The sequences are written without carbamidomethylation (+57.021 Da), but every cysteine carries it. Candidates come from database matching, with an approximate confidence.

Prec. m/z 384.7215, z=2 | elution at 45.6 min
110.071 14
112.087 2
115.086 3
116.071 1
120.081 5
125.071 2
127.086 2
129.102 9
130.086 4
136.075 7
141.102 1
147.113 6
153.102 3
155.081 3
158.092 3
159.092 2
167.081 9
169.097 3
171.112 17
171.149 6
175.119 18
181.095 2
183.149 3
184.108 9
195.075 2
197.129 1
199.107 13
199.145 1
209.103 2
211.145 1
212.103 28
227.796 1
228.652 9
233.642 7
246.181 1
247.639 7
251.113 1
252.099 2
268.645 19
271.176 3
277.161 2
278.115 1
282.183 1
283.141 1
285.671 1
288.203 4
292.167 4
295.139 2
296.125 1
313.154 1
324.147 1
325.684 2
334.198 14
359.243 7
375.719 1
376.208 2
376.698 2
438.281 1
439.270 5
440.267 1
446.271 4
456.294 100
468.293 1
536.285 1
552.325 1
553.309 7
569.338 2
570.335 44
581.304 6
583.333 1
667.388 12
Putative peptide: TPNPALR [99%]
Molecular formula: C33H57N11O10 | Calculated mass: 767.4290 Da | Bonds covered: 6 of 6 | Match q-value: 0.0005 | Protein: Chondroitin sulfate proteoglycan 4 (Cspg4, Q8VHY0) | Protein positions: 2315-2321 | Protein's organism: Mus musculus | Precursor neutral mass: 767.428 Da
Assignments:
- y1, 175.119
- y2, 288.203
- y3, 359.243
- y4, 456.294
- y4++, 228.652
- y5, 570.335
- y5++, 285.671
- y6, 667.388
- y6++, 334.198
- b2, 199.107
- b3, 313.154
- y1-NH3, 158.092
- y2-NH3, 271.176
- y4-H2O, 438.281
- y4-NH3, 439.270
- y5-NH3, 553.309
- y5-NH3++, 277.161
- y6-NH3++, 325.684
- b2-H2O, 181.095
- b3-H2O, 295.139
- b3-NH3, 296.125
- a2, 171.112
- precursor-H2O++, 375.719
- precursor-NH3++, 376.208
- internal-PA-CO, 141.102
- internal-PA, 169.097
- internal-PN-CO, 184.108
- internal-PN, 212.103
- internal-PAL, 282.183
- internal-NPA, 283.141
- Imm-R-NH3, 112.087

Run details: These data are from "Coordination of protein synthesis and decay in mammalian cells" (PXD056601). Source organism: Mus musculus. The peptides result from digestion with trypsin. Run on Orbitrap Exploris 480, fragmented with HCD.